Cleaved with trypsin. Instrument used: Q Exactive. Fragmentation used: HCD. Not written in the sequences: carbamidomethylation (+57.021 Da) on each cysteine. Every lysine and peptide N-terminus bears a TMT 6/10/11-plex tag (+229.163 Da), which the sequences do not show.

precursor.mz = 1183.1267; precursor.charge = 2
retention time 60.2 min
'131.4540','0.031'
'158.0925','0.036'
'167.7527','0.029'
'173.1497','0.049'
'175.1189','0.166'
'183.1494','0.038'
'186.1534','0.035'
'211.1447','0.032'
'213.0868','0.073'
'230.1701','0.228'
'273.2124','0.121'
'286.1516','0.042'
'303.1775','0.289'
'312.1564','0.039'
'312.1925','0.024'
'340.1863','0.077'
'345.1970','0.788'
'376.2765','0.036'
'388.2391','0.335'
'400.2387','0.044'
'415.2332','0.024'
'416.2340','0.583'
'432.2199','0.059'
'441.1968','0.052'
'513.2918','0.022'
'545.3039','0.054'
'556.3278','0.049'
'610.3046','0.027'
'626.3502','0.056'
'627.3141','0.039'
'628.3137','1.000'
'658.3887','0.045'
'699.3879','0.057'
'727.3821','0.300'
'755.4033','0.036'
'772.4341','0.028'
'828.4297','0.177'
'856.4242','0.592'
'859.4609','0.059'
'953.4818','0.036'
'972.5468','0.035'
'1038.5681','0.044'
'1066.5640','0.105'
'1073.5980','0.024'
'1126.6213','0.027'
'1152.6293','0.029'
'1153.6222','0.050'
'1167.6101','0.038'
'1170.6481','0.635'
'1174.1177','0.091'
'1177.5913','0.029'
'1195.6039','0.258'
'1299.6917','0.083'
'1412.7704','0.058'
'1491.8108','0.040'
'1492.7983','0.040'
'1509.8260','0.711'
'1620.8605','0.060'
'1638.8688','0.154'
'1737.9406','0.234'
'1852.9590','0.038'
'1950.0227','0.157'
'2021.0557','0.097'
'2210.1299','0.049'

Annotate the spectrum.
y1-17 (158.0925) | y1 (175.1189) | internal PL-28 (183.1494) | internal PL (211.1447) | internal PD (213.0868) | tag ion (230.1701) | y2-17 (286.1516) | y2 (303.1775) | internal PDV (312.1564) | internal PTL (312.1925) | internal EPL (340.1863) | b1 (345.1970) | a2 (388.2391) | b2 (416.2340) | y3 (432.2199) | internal PDVE (441.1968) | b3 (513.2918) | y4 (545.3039) | b4-18 (610.3046) | internal PTLSNI (626.3502) | b4 (628.3137) | y5 (658.3887) | a5 (699.3879) | b5 (727.3821) | y6 (772.4341) | a6 (828.4297) | b6 (856.4242) | y7 (859.4609) | b7 (953.4818) | y8 (972.5468) | a8 (1038.5681) | b8 (1066.5640) | y9 (1073.5980) | y10-18 (1152.6293) | y10-17 (1153.6222) | a9 (1167.6101) | y10 (1170.6481) | parent-18(2+) (1174.1177) | b9-18 (1177.5913) | b9 (1195.6039) | y11 (1299.6917) | y12 (1412.7704) | y13-18 (1491.8108) | y13-17 (1492.7983) | y13 (1509.8260) | y14-18 (1620.8605) | y14 (1638.8688) | y15 (1737.9406) | y16 (1852.9590) | y17 (1950.0227) | y18 (2021.0557)

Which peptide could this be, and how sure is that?
DAPDVEPLEPTLSNIIEQR (prob. 99%)

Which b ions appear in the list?
b1, b2, b3, b4, b5, b6, b7, b8 and b9.

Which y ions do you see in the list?
y1, y2, y3, y4, y5, y6, y7, y8, y9, y10, y11, y12, y13, y14, y15, y16, y17 and y18.

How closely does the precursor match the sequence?
+0.5 ppm, based on a calculated m/z of 1183.1261.

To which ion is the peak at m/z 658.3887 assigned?
mz=658.3887; ion=y5; description=the last 5 residues (IIEQR), charge 1+